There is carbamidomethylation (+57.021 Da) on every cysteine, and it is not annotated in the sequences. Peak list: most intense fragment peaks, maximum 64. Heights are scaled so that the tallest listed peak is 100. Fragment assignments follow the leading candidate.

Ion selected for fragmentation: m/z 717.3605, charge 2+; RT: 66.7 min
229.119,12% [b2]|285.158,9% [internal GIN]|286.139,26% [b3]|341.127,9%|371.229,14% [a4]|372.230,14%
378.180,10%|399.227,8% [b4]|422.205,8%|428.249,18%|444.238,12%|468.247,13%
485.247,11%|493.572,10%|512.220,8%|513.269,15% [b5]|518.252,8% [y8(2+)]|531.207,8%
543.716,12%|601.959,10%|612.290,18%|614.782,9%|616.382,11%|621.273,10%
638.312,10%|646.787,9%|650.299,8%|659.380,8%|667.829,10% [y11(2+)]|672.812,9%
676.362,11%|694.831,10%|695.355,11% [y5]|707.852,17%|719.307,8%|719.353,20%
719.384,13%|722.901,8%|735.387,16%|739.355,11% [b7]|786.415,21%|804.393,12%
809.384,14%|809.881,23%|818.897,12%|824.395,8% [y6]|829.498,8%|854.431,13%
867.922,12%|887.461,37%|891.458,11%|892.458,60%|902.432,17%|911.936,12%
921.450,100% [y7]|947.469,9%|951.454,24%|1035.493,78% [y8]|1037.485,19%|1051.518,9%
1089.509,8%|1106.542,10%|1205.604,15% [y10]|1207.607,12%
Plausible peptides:
1) VEGINPEFMLER, 0.99
PTMs: none
Formula: C63H100N16O20S
Calculated mass: 1432.7021 Da
Mass error: +3.1 ppm
Explained intensity: 32%
Neutral mass: 1432.706 Da
Stretches of unproven order: F8-R12

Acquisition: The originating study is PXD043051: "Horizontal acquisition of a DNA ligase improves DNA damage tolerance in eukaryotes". This sample is of Adineta vaga origin. Experimental condition: material: whole animal soluble protein extract. Digest: trypsin. The peptides were measured on timsTOF Pro.